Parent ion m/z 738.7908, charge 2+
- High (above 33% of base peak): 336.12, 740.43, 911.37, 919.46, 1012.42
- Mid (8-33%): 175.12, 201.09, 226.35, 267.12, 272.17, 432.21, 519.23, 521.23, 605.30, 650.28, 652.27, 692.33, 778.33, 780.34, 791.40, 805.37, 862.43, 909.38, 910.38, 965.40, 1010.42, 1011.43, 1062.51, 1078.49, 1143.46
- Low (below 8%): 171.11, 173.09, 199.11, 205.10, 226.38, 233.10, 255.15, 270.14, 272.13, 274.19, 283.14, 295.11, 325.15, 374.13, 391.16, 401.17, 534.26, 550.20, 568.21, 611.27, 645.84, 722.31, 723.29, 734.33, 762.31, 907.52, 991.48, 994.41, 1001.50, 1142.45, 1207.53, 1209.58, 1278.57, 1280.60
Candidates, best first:
  GDYMTMQMSC(cam)PR, probability 0.99
Mods: carbamidomethylation on C10
Molecular formula: C58H93N17O20S4
Calculated monoisotopic mass: 1475.5666 Da
Precursor error: +0.3 ppm
Intensity explained: 22%
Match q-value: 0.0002
Taxon: Homo sapiens
Interpreted peaks:
- 336.12: b3
- 778.33: y6
- 272.17: y2
- 1010.42: y8
- 650.28: y5
- 519.23: y4
- 909.38: y7
- 432.21: y3
- 175.12: y1
- 255.15: y2-NH3
- 550.20: b5-H2O
- 568.21: b5

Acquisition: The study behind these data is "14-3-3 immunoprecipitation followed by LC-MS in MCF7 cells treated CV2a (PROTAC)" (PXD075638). Source organism: Homo sapiens. Experimental condition: strain: MCF7; material: cells; extract: pan-14-3-3 immunoprecipitation. enzyme=trypsin. MS/MS on Orbitrap Exploris 480, fragmentation by HCD.